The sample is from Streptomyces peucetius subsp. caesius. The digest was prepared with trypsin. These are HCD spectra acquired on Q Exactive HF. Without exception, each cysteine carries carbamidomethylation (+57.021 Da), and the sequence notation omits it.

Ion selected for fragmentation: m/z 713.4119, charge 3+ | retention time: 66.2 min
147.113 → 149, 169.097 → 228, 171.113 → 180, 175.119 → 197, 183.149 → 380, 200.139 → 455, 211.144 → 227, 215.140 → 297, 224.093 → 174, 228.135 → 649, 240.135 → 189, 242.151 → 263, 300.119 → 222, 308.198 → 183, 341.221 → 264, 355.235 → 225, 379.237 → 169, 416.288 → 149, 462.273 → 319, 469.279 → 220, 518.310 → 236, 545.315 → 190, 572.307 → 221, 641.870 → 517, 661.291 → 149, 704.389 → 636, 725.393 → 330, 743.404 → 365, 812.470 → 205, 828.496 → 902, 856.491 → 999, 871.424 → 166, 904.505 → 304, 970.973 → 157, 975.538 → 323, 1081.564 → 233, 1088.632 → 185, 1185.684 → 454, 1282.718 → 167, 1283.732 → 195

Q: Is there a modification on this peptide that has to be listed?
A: No modification to report.

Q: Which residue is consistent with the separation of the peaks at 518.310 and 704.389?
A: A gap of 186.079 fits tryptophan (W), residue mass 186.079.

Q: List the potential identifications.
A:
- RTSISPTLPPLATVWFRPV	0.99

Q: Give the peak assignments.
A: b8 = 856.491, a8 = 828.496, y5 = 704.389, y11^2+ = 641.870, y10 = 1185.684, internal LP-28 = 183.149, b7 = 743.404, b7-18 = 725.393, y8 = 975.538, y7 = 904.505, y2 = 215.140, y4 = 518.310, internal LP = 211.144, y11 M+1 = 1283.732, y9 = 1088.632, internal LPP = 308.198, internal PPLA = 379.237, y11 = 1282.718